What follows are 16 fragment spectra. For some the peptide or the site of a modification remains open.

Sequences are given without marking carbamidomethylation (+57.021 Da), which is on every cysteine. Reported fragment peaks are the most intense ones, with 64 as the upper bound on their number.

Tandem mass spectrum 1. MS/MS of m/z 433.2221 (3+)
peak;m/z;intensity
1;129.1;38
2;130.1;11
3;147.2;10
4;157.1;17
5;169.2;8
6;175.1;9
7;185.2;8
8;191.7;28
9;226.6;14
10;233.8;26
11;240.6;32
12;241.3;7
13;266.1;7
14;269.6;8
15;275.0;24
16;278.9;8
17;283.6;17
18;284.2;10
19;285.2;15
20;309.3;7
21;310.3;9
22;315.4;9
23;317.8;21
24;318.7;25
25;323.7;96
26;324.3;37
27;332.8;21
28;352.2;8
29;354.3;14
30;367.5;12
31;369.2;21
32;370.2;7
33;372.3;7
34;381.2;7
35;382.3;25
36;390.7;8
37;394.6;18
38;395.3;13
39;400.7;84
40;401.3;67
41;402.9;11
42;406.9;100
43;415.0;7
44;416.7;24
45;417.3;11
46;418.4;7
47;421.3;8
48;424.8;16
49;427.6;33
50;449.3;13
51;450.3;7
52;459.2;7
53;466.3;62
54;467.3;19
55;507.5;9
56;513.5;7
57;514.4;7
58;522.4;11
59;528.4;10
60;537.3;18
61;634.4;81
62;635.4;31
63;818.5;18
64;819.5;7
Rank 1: RRS[+79.9663]PSPAPPPR, 0.99
Mods: phosphorylation on S3
Backbone bonds with an ion: 6 of 10
Protein: Serine/arginine repetitive matrix protein 1 (SRRM1, Q8IYB3)
Protein's organism: Homo sapiens
Observed mass: 1296.644 Da
Matched peaks:
175.1 → y1
369.2 → y3
185.2 → y3²⁺
466.3 → y4
233.8 → y4²⁺
537.3 → y5
634.4 → y6
317.8 → y6²⁺
818.5 → y8
240.6 → b3²⁺
332.8 → b5²⁺
449.3 → y4-NH3
522.4 → y10-H3PO4²⁺
382.3 → b3-H3PO4
191.7 → b3-H3PO4²⁺
283.6 → b5-H3PO4²⁺
323.7 → b5-H2O²⁺
372.3 → b6-H2O²⁺
513.5 → b10-H3PO4²⁺
129.1 → a1
285.2 → a2
157.1 → y1-H2O or b2²⁺
352.2 → y3-NH3 or y7-H2O²⁺
416.7 → b7²⁺ or b8-H3PO4²⁺
400.7 → prec-H3PO4³⁺
427.6 → prec-H2O³⁺
370.2 → y3 isotope
467.3 → y4 isotope
635.4 → y6 isotope
819.5 → y8 isotope

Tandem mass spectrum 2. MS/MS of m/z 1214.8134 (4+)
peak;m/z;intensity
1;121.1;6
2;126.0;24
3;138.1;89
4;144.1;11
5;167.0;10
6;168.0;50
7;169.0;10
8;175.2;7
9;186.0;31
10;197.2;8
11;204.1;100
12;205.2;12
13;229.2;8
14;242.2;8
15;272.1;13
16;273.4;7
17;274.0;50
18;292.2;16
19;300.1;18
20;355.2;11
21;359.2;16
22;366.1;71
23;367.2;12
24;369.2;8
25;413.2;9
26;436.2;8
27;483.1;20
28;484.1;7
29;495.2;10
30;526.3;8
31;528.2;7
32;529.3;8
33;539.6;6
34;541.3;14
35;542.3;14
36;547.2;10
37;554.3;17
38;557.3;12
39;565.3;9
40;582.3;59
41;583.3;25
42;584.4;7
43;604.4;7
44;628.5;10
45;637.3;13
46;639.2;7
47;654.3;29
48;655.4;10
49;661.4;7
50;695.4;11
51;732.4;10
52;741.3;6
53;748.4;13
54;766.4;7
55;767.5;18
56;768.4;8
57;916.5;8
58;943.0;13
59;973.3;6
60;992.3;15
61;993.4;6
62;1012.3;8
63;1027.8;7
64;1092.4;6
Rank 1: no peptide assigned
Observed mass: 4855.224 Da

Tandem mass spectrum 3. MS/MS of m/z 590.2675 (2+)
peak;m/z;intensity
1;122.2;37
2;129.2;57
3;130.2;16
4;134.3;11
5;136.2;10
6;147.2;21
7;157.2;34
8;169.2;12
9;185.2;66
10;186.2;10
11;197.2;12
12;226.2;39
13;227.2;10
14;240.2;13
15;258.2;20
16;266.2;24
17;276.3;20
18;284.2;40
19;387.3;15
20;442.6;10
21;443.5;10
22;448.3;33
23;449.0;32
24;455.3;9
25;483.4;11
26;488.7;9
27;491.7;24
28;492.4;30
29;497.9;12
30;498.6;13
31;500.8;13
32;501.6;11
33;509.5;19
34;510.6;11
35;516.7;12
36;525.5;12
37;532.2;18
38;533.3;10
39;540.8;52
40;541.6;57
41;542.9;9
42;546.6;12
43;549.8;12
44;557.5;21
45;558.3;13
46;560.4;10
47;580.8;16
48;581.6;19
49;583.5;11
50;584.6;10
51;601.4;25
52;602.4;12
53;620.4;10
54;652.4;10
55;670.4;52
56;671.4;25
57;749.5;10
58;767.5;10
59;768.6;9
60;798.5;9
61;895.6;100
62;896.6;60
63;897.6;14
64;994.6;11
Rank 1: SPVEPIS[+79.9663]NEK, 0.99
Mods: phosphorylation on S7
Backbone bonds with an ion: 6 of 9
Observed mass: 1178.520 Da
Matched peaks:
147.2 → y1
276.3 → y2
670.4 → y5
767.5 → y6
449.0 → y7²⁺
498.6 → y8²⁺
185.2 → b2
284.2 → b3
129.2 → y1-H2O
258.2 → y2-H2O
652.4 → y5-H2O
798.5 → y7-H3PO4
994.6 → y9-H3PO4
266.2 → b3-H2O
492.4 → b5-H2O
157.2 → a2
541.6 → prec-H3PO4²⁺
581.6 → prec-H2O²⁺
671.4 → y5 isotope

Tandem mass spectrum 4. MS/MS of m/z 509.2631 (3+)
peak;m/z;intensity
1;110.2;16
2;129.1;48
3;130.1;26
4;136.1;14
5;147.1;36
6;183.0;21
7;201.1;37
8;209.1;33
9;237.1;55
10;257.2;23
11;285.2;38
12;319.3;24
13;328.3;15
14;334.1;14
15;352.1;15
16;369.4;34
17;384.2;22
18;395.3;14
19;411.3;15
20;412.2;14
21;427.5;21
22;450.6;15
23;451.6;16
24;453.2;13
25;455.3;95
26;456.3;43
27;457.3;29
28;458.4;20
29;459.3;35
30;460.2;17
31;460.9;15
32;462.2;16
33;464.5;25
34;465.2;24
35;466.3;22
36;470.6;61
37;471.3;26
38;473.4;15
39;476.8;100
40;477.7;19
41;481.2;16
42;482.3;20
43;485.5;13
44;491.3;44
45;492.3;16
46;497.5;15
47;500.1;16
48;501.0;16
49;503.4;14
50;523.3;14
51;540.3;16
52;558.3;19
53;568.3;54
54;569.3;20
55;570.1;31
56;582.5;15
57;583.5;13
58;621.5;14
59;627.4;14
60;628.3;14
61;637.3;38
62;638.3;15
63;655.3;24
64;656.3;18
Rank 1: HFVALSTNTT[+79.9663]KVK, 0.85; alternatively HFVALSTNT[+79.9663]TKVK, 0.10
The peaks do not settle the modification site.
Mods: phosphorylation on T10
Backbone bonds with an ion: 7 of 12
Protein: Glucose-6-phosphate isomerase (GPI, P06744)
Protein's organism: Homo sapiens
Observed mass: 1524.767 Da
Matched peaks for the leading candidate:
147.1 → y1
656.3 → y5
621.5 → y11²⁺
285.2 → b2
384.2 → b3
455.3 → b4
568.3 → b5
655.3 → b6
328.3 → b6²⁺
129.1 → y1-H2O
558.3 → y5-H3PO4
257.2 → a2
476.8 → prec-H3PO4³⁺
569.3 → b5 isotope

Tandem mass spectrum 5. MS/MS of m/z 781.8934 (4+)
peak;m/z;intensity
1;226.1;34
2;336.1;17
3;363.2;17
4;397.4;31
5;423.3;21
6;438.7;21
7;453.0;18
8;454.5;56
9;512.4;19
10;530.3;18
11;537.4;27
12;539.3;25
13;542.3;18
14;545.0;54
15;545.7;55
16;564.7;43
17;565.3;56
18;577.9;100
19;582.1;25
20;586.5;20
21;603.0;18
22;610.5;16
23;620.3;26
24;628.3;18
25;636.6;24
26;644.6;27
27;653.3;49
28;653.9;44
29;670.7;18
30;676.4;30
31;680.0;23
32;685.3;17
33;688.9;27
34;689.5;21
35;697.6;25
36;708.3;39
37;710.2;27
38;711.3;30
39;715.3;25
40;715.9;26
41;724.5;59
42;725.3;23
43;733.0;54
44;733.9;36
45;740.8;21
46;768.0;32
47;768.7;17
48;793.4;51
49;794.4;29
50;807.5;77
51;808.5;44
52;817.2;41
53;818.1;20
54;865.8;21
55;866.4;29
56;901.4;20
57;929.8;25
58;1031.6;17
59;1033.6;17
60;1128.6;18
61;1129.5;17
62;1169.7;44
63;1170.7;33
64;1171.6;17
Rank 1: AATAARPPAPPPAPQPPS[+79.9663]PTPS[+79.9663]PPRPTLAR, 0.55; alternatively AATAARPPAPPPAPQPPSPT[+79.9663]PS[+79.9663]PPRPTLAR, 0.30; alternatively AATAARPPAPPPAPQPPS[+79.9663]PT[+79.9663]PSPPRPTLAR, 0.05
The peaks do not settle the modification site.
Protein: Proline-rich AKT1 substrate 1 (AKT1S1, Q96B36)
Protein's organism: Homo sapiens
Observed mass: 3123.544 Da
Matched peaks for the leading candidate:
454.5 → y8²⁺
586.5 → y10²⁺
865.8 → y15²⁺
577.9 → y15³⁺
542.3 → b6
807.5 → b9
453.0 → b10²⁺
1169.7 → b13
539.3 → y5-H2O
226.1 → b3-H2O
688.9 → b15-H2O²⁺
929.8 → y16²⁺ or y17-H3PO4²⁺
808.5 → b9 isotope
1170.7 → b13 isotope

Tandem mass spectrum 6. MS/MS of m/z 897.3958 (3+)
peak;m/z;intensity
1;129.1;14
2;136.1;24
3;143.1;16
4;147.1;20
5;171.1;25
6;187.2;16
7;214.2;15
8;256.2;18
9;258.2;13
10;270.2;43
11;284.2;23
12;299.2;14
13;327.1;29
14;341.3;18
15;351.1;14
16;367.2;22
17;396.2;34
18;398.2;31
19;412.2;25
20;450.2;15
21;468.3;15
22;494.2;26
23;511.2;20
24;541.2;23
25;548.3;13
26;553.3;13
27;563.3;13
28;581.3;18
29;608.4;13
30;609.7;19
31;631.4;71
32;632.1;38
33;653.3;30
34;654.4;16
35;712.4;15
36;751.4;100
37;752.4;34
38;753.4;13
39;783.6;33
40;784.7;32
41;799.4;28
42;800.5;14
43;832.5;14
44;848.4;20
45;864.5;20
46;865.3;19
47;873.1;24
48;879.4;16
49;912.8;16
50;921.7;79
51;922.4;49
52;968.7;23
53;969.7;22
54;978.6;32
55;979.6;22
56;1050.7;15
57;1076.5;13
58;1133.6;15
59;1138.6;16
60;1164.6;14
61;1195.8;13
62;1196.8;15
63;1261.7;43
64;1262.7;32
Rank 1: SGS[+79.9663]LS[+79.9663]PCPPGDTLPWNLPLHEQK, 0.60; alternatively S[+79.9663]GSLS[+79.9663]PCPPGDTLPWNLPLHEQK, 0.35
The peaks do not settle the modification site.
Protein: Microtubule-actin cross-linking factor 1, isoforms 1/2/3/4/5 (MACF1, Q9UPN3)
Protein's organism: Homo sapiens
Observed mass: 2689.166 Da
Matched peaks for the leading candidate:
147.1 → y1
541.2 → y4
751.4 → y6
864.5 → y7
978.6 → y8
1164.6 → y9
1261.7 → y10
631.4 → y10²⁺
873.1 → y15²⁺
921.7 → y16²⁺
1133.6 → y19²⁺
608.4 → b11²⁺
129.1 → y1-H2O
258.2 → y2-NH3
214.2 → b3-H3PO4
327.1 → b4-H3PO4
494.2 → b5-H3PO4
609.7 → b12-H3PO4²⁺
284.2 → a3
752.4 → y6 isotope
979.6 → y8 isotope
1262.7 → y10 isotope

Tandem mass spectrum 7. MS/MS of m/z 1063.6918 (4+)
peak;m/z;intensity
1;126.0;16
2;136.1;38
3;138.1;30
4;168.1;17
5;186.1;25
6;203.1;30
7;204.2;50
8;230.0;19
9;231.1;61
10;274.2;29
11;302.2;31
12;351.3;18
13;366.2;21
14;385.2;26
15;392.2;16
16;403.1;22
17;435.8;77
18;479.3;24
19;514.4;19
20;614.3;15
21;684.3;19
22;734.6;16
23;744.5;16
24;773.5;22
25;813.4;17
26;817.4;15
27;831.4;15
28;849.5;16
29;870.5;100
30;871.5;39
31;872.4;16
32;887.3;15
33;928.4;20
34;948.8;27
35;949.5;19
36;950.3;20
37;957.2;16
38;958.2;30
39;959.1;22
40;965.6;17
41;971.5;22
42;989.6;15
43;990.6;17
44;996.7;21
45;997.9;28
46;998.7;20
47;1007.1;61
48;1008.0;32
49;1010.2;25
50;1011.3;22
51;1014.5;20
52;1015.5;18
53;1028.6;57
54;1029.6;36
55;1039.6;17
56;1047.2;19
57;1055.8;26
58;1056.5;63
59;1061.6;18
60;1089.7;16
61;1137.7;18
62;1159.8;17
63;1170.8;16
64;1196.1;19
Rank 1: unknown
Observed mass: 4250.738 Da

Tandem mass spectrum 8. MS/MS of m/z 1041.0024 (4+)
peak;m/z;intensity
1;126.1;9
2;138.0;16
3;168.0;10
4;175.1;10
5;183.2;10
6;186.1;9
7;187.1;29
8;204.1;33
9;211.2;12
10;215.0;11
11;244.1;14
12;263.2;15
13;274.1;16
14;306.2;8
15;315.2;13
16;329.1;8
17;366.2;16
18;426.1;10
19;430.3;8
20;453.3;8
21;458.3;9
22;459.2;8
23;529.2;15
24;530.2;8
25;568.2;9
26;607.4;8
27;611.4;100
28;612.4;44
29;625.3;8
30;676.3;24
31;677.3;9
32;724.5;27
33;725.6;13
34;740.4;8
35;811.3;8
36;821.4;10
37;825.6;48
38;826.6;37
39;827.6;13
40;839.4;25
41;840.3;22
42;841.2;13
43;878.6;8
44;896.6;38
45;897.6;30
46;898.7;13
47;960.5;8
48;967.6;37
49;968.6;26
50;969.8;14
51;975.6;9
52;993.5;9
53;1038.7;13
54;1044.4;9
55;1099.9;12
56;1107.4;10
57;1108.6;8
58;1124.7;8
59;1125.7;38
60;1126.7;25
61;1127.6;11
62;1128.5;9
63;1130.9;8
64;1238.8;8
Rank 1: none found
Observed mass: 4159.980 Da

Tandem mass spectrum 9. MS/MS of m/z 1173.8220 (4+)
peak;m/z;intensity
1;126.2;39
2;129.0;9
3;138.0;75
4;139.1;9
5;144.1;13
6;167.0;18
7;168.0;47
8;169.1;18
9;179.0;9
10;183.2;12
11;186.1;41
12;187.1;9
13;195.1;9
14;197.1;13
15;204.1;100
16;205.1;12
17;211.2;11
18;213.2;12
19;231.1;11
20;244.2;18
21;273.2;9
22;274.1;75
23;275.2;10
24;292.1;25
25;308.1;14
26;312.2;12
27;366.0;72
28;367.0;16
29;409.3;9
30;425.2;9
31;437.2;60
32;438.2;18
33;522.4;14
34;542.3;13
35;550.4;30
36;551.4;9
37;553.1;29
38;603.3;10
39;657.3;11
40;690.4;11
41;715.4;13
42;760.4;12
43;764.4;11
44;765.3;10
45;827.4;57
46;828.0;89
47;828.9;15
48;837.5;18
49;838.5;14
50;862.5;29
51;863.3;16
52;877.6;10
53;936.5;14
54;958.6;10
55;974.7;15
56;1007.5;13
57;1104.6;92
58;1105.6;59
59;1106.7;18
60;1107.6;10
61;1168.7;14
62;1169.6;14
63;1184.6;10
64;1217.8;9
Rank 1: not identified
Observed mass: 4691.259 Da

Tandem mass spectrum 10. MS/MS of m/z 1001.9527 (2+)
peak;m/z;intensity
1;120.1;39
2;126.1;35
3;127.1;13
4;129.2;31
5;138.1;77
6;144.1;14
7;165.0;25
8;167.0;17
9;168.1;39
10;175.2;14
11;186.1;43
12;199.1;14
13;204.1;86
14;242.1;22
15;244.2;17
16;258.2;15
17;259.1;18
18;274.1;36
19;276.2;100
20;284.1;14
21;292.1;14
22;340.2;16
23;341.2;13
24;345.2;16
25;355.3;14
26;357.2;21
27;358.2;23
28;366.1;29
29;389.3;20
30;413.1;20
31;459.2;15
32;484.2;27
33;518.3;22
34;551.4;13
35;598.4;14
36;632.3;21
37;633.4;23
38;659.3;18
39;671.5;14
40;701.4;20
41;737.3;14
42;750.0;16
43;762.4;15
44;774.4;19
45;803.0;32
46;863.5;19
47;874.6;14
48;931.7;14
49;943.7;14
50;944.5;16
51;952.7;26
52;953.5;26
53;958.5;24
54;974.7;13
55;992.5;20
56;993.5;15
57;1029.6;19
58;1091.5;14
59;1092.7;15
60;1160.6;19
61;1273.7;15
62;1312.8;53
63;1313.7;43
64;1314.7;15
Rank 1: FQIQDIS[+79.9663]VETEDNKEK, 0.98
Mods: phosphorylation on S7
Backbone bonds with an ion: 8 of 15
Observed mass: 2001.891 Da
Matched peaks:
518.3 → y4
633.4 → y5
762.4 → y6
863.5 → y7
992.5 → y8
1091.5 → y9
389.3 → b3
632.3 → b5
129.2 → y1-H2O
1160.6 → y10-H3PO4
1273.7 → y11-H3PO4
258.2 → b2-H2O or y2-H2O
259.1 → b2-NH3 or y2-NH3
276.2 → y2 or b2

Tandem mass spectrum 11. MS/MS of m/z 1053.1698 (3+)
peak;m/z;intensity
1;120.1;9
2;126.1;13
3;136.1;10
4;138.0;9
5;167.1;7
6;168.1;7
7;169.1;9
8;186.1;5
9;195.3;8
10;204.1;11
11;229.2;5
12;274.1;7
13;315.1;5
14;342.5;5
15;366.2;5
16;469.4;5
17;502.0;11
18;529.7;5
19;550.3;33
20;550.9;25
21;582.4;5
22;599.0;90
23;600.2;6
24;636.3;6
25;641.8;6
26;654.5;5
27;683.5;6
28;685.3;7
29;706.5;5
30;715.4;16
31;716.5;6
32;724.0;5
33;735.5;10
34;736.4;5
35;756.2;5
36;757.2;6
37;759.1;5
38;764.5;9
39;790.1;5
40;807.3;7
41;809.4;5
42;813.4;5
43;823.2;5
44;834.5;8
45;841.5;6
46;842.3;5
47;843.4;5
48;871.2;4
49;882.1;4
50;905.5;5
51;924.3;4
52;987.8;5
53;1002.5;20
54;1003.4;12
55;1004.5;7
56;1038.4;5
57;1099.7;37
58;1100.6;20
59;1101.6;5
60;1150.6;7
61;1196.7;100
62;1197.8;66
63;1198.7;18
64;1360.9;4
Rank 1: FS[+79.9663]PIEEAKDVESDLASYPPPAVSSSLVSR, 0.98
Mods: phosphorylation on S2
Backbone bonds with an ion: 9 of 28
Protein: Protein bassoon (BSN, Q9UPA5)
Protein's organism: Homo sapiens
Observed mass: 3156.488 Da
Matched peaks:
735.5 → y7
834.5 → y8
905.5 → y9
1002.5 → y10
502.0 → y10²⁺
1099.7 → y11
1196.7 → y12
724.0 → y14²⁺
315.1 → b2
764.5 → b13²⁺
636.3 → b5-H2O
685.3 → b6-H3PO4
599.0 → b10²⁺ or y12²⁺
120.1 → F immonium
136.1 → Y immonium
736.4 → y7 isotope
1003.4 → y10 isotope
1100.6 → y11 isotope
1197.8 → y12 isotope

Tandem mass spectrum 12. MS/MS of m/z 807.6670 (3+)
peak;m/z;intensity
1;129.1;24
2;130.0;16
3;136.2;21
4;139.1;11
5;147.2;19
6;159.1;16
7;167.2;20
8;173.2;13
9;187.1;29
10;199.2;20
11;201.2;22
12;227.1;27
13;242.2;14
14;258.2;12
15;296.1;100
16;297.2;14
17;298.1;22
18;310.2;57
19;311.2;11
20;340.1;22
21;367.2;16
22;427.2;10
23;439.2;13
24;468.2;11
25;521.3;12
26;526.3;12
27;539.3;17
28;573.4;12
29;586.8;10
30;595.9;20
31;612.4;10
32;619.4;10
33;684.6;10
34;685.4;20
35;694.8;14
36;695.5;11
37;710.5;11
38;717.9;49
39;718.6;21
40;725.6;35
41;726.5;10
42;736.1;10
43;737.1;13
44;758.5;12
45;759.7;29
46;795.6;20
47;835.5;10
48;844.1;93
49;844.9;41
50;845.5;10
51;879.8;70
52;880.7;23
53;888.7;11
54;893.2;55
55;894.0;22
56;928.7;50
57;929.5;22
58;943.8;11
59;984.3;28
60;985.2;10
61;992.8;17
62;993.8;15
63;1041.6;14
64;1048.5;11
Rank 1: DGS[+79.9663]PEAPAS[+79.9663]PEREEVALSEYK, 0.99
Mods: phosphorylation on S3 and phosphorylation on S9
Backbone bonds with an ion: 11 of 20
Protein: Microtubule-associated protein 2 (MAP2, P11137)
Protein's organism: Homo sapiens
Observed mass: 2419.979 Da
Matched peaks:
147.2 → y1
310.2 → y2
439.2 → y3
526.3 → y4
710.5 → y6
612.4 → y10²⁺
725.6 → y12²⁺
893.2 → y15²⁺
928.7 → y16²⁺
1041.6 → y18²⁺
173.2 → b2
340.1 → b3
129.1 → y1-H2O
795.6 → y14-H3PO4²⁺
879.8 → y16-H3PO4²⁺
717.9 → y19-H3PO4³⁺
468.2 → b5-H3PO4
539.3 → b6-H3PO4
844.1 → y15-H3PO4²⁺ or y14²⁺
136.2 → Y immonium

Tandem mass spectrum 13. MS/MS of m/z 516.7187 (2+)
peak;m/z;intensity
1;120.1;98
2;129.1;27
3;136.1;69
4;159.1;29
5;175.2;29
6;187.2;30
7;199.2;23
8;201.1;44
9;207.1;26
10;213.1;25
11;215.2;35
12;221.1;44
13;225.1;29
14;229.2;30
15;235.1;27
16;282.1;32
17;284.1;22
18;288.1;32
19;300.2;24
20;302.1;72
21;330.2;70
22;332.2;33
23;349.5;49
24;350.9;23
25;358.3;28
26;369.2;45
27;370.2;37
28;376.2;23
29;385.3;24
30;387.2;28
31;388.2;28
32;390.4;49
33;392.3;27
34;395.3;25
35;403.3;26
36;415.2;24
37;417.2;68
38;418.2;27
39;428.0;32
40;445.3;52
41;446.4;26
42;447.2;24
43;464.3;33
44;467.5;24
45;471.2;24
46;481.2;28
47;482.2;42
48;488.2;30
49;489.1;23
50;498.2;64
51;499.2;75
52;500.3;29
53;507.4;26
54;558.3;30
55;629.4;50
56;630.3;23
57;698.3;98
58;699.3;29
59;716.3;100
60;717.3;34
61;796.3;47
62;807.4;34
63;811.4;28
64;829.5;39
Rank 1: FSIS[+79.9663]PDSLS, 0.90; alternatively FSISPDS[+79.9663]LS, 0.05
The peaks do not settle the modification site.
Mods: phosphorylation on S4
Backbone bonds with an ion: 1 of 8
Protein: ATP-sensitive inward rectifier potassium channel 11 (KCNJ11, Q14654)
Protein's organism: Homo sapiens
Observed mass: 1031.423 Da
Matched peaks for the leading candidate:
235.1 → b2
330.2 → b3-H2O
417.2 → b4-H3PO4
629.4 → b6-H3PO4
716.3 → b7-H3PO4
829.5 → b8-H3PO4
207.1 → a2
630.3 → b6-H3PO4 isotope
717.3 → b7-H3PO4 isotope

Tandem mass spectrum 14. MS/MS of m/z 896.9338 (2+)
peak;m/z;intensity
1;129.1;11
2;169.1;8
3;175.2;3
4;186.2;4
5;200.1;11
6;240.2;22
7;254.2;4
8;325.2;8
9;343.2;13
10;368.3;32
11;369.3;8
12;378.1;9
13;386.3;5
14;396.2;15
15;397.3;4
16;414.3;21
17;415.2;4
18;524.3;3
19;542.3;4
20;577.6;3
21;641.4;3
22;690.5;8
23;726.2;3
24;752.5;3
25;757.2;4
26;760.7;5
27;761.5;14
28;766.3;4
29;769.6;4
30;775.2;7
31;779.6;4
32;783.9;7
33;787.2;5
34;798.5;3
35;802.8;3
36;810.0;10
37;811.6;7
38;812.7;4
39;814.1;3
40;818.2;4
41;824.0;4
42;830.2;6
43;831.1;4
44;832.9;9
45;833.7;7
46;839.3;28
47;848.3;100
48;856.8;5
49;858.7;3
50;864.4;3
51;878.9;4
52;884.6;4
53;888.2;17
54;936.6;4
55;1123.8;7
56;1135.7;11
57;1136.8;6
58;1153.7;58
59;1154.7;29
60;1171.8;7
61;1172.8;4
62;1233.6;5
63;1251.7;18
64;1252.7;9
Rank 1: no peptide assigned
Observed mass: 1791.853 Da

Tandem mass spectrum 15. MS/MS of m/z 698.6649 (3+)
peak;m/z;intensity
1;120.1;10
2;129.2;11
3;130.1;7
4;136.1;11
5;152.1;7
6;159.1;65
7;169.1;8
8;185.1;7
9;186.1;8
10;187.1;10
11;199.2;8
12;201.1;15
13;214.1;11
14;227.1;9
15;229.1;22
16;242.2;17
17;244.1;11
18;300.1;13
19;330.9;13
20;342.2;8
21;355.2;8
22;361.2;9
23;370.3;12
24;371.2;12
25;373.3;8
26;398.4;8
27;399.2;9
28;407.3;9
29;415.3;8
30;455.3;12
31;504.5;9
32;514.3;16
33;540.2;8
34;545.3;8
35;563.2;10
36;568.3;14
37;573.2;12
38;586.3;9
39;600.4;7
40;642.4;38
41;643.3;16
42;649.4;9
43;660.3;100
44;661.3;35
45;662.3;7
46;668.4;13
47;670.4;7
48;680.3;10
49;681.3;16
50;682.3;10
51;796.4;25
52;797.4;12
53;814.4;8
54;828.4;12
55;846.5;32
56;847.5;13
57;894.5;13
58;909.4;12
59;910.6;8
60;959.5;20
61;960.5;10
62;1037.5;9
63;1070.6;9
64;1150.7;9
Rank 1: VELS[+79.9663]EQQLQLWPSDVDK, 0.99
Mods: phosphorylation on S4
Backbone bonds with an ion: 9 of 16
Protein: 2',3'-cyclic-nucleotide 3'-phosphodiesterase (CNP, P09543)
Protein's organism: Homo sapiens
Observed mass: 2092.973 Da
Matched peaks:
361.2 → y3
563.2 → y5
660.3 → y6
330.9 → y6²⁺
846.5 → y7
959.5 → y8
229.1 → b2
342.2 → b3
894.5 → b7
504.5 → b8²⁺
568.3 → b9²⁺
129.2 → y1-H2O
244.1 → y2-H2O
545.3 → y5-H2O
642.4 → y6-H2O
540.2 → b5-H3PO4
796.4 → b7-H3PO4
909.4 → b8-H3PO4
455.3 → b8-H3PO4²⁺
1037.5 → b9-H3PO4
1150.7 → b10-H3PO4
201.1 → a2
828.4 → y7-H2O or y14-H3PO4²⁺
159.1 → W immonium
643.3 → y6-H2O isotope
661.3 → y6 isotope
797.4 → b7-H3PO4 isotope
847.5 → y7 isotope
910.6 → b8-H3PO4 isotope
960.5 → y8 isotope

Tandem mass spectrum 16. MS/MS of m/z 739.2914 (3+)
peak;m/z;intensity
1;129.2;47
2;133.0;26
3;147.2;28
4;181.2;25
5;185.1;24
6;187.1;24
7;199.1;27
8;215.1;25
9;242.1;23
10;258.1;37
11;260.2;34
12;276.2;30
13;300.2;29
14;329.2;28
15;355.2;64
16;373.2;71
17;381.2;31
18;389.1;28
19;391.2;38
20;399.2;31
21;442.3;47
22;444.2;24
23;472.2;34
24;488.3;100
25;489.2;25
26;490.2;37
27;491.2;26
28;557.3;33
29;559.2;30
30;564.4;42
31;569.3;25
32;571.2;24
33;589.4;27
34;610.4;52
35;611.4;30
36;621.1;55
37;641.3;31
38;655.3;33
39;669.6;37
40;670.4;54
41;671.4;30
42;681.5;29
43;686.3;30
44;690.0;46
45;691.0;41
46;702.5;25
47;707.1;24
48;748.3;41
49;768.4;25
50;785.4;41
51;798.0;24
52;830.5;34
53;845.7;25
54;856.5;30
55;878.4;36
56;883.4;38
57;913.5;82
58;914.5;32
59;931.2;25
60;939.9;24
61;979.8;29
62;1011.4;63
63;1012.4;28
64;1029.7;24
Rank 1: EQDEDEYKS[+79.9663]EDLS[+79.9663]VLEK, 0.85; alternatively EQDEDEY[+79.9663]KSEDLS[+79.9663]VLEK, 0.15
The peaks do not settle the modification site.
Mods: phosphorylation on S9 and phosphorylation on S13
Backbone bonds with an ion: 9 of 16
Protein: G patch domain-containing protein 11 (GPATCH11, Q8N954)
Protein's organism: Homo sapiens
Observed mass: 2214.852 Da
Matched peaks for the leading candidate:
147.2 → y1
276.2 → y2
389.1 → y3
488.3 → y4
655.3 → y5
768.4 → y6
883.4 → y7
979.8 → y15²⁺
258.1 → b2
373.2 → b3
129.2 → y1-H2O
557.3 → y5-H3PO4
670.4 → y6-H3PO4
785.4 → y7-H3PO4
931.2 → y15-H3PO4²⁺
489.2 → y4 isotope
671.4 → y6-H3PO4 isotope

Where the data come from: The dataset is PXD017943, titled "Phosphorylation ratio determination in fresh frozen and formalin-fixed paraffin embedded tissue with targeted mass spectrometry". Taxon: Homo sapiens. MS used: Orbitrap Fusion Lumos. Fragment m/z values are accurate only to about 0.5.